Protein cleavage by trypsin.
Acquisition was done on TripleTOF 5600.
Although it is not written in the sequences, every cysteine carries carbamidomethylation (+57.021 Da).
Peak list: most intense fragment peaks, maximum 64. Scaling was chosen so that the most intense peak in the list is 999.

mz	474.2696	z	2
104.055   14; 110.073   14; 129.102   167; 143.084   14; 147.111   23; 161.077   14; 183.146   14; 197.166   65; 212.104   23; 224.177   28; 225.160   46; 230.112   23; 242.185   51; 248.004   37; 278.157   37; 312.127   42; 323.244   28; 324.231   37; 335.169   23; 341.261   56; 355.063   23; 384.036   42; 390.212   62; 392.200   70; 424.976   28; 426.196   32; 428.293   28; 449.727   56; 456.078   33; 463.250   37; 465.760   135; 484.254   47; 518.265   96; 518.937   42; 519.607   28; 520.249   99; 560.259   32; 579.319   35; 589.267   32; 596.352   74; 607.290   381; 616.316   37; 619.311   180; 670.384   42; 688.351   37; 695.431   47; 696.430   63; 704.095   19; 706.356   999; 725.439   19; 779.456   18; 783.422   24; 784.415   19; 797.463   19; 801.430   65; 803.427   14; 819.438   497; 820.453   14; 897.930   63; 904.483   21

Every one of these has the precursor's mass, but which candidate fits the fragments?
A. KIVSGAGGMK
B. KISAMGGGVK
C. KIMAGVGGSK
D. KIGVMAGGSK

(A)
For the b and y ions, the match counts are 13 for A, 6 for B, 5 for C and 5 for D.

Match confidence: confident, 99%
Labelled peaks: imm(M) at 104.055; y1-H2O at 129.102; y1 at 147.111; b2-H2O at 224.177; b2-NH3 at 225.160; b2 at 242.185; y2 at 278.157; b3-H2O at 323.244; b3-NH3 at 324.231; y3 at 335.169; b3 at 341.261; y4 at 392.200; b4 at 428.293; parent-NH3^2 at 465.760; y6 at 520.249; y7-H2O at 589.267; y7 at 607.290; b8 at 670.384; y8-H2O at 688.351; y8 at 706.356; b9-H2O at 783.422; b9-NH3 at 784.415; b9 at 801.430; y9 at 819.438